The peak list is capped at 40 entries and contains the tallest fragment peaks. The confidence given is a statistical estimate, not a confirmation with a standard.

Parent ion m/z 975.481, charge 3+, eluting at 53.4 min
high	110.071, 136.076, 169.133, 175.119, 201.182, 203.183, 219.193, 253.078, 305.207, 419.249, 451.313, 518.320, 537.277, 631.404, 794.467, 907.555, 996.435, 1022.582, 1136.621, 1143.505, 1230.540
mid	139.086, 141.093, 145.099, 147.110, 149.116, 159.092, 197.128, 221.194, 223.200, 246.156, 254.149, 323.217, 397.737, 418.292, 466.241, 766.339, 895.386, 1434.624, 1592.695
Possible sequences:
1) (+304.21)-NVLYIDNPVGTGFSFTENDAGYAR, secure
Mods: an iTRAQ 8-plex tag on the N-terminus
Chemical formula: C124[13C]7H194N33[15N]O42
Bonds covered: 18 of 23
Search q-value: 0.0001
Neutral mass: 2923.421 Da
Stretches of unproven order: P8-V9, G10-T11, G12-F13, N18-D19, G21-Y22
Peaks accounted for:
mz,ion
136.076,imm Y
169.133,PV-CO internal
175.119,y1
197.128,PV internal
246.156,y2
254.149,PVG internal
419.249,b1
466.241,y4
518.320,b2
537.277,y5
631.404,b3
766.339,y7
794.467,b4
895.386,y8
907.555,b5
996.435,y9
1022.582,b6
1136.621,b7
1143.505,y10
1230.540,y11
1434.624,y13
1592.695,y15

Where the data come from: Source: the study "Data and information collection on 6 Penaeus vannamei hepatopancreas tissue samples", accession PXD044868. Species of origin: Penaeus vannamei. Sample details: material: hepatopancreas; treatment: white spot syndrome virus infection; time: 12 h post infection. Proteins were digested with trypsin. The measurements were made on Q Exactive HF.